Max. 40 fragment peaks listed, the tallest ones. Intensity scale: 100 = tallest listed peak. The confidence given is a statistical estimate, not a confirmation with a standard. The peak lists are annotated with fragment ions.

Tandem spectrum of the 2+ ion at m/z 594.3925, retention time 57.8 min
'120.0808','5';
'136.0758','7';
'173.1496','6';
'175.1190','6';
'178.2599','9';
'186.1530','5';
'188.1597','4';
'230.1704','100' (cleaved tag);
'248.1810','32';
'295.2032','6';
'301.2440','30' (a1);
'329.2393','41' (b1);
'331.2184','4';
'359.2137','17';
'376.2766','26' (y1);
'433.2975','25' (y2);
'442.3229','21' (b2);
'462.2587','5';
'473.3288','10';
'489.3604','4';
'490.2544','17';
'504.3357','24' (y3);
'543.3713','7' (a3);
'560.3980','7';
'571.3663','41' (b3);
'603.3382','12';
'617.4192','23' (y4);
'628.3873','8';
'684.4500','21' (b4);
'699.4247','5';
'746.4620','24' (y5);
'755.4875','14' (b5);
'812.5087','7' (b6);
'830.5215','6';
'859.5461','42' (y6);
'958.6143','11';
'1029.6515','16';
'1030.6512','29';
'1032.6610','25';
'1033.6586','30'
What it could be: {"[TMT6plex]-VLELAGK[TMT6plex]": "50%", "[TMT6plex]-VIELAGK[TMT6plex]": "50%"}

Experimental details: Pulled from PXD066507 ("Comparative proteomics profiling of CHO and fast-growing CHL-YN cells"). Biological source: Cricetulus griseus. Experimental condition: tmt channels: CHO-K1-IgG cells, CHL-YN-IgG cells, lung tissue (triplicates); fraction: 12. Cleavage enzyme: trypsin. Precursors were fragmented using HCD; instrument: Orbitrap Fusion Lumos.